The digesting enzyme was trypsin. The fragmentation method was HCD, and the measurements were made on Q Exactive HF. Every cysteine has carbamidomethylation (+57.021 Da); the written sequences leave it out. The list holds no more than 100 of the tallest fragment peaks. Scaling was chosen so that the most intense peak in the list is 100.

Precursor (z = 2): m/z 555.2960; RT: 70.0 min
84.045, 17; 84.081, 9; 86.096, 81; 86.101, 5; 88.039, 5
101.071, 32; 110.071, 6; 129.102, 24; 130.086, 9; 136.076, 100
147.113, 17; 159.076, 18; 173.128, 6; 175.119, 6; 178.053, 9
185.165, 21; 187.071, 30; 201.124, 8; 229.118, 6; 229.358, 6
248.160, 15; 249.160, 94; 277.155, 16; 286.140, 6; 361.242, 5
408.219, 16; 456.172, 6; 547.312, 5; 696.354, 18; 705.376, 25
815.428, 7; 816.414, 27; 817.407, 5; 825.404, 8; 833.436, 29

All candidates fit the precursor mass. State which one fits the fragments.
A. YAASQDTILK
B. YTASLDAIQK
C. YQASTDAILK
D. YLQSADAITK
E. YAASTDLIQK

Choose D, YLQSADAITK.

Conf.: almost certain, 99%
Peak labels: 84.045: Q-NH3 immonium, 84.081: K-NH3 immonium, 86.096: L/I immonium, 88.039: D immonium, 101.071: Q immonium, 129.102: y1-H2O, 130.086: y1-NH3, 136.076: Y immonium, 147.113: y1, 159.076: int(SA), 187.071: int(AD), 248.160: y2, 249.160: a2, 277.155: b2, 361.242: y3, 408.219: y8-H2O^2+, 547.312: y5, 705.376: y7, 815.428: y8-H2O, 816.414: y8-NH3, 833.436: y8